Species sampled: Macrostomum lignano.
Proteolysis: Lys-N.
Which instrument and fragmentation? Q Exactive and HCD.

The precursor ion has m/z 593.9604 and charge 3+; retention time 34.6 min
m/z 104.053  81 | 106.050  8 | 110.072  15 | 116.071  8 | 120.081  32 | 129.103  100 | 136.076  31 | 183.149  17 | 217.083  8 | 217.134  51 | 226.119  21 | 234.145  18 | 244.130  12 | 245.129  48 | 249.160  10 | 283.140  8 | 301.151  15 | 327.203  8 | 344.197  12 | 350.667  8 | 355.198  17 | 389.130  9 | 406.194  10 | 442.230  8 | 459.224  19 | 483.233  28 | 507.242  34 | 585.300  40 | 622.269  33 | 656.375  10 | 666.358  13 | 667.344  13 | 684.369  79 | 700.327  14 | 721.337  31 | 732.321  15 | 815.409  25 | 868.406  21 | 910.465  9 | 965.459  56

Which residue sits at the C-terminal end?
Serine, i.e. S.

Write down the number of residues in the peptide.
17 residues long.

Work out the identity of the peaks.
104.053: imm. M | 106.050: y1 | 120.081: imm. F | 217.083: int. DT | 217.134: int. PF-28 | 226.119: b2-17 | 234.145: y2 | 244.130: int. DK | 245.129: int. PF | 301.151: int. GDK | 344.197: int. PFV | 355.198: int. PTGV | 389.130: int. DTGD | 406.194: y4 | 459.224: int. PFVD | 483.233: y9^2 | 507.242: y5 | 585.300: b6 | 622.269: y6 | 656.375: a7 | 666.358: b7-18 | 667.344: b7-17 | 684.369: b7 | 721.337: y7 | 815.409: b8 | 868.406: y8 | 965.459: y9

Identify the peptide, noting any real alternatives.
KNSPTGVMPFVDTGDKS, 0.99